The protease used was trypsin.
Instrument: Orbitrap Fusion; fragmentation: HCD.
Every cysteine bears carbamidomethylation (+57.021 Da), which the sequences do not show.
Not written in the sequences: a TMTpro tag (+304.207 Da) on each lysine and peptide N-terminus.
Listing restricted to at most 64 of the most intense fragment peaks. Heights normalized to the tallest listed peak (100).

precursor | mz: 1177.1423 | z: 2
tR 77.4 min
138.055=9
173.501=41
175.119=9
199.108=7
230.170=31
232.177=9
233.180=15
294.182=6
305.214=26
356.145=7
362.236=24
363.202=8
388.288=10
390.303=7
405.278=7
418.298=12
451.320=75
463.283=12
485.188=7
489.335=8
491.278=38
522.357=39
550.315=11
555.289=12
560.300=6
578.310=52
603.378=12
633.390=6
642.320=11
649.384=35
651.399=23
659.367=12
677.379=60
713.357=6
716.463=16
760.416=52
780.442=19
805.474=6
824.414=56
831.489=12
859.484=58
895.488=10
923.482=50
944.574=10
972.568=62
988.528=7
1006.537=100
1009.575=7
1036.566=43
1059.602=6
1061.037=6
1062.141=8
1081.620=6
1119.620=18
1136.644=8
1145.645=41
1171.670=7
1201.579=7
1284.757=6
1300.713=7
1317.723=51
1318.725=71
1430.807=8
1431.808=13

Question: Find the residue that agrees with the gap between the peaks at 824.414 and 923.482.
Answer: Between the peaks lies a gap of 99.068, matching valine (V), for which the residue mass is 99.068.

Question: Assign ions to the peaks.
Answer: int. PT = 199.108, tag ion = 305.214, int. PEE = 356.145, b_1 = 362.236, y_1 = 451.320, a_2 = 463.283, int. PEEE = 485.188, b_2 = 491.278, y_2 = 522.357, a_3 = 550.315, b_3-H2O = 560.300, b_3 = 578.310, y_3-H2O = 633.390, a_4 = 649.384, y_3 = 651.399, y_9(2+) = 659.367, b_4 = 677.379, b_5-CH4SO = 760.416, y_4 = 780.442, b_5 = 824.414, b_6-CH4SO = 859.484, a_6 = 895.488, b_6 = 923.482, b_7-CH4SO = 972.568, y_6-H2O = 988.528, y_6 = 1006.537, b_7 = 1036.566, y_7 = 1119.620, y_9 = 1317.723, y_9 isotope = 1318.725, y_10 = 1430.807, y_10 isotope = 1431.808

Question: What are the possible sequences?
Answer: GESVM[+15.9949]VLPTLPEEEAK - almost certain

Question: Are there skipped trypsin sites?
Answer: Missed cleavages: none.

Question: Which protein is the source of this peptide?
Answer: Peroxiredoxin-6 (Prdx6, O35244), residues 184 to 199.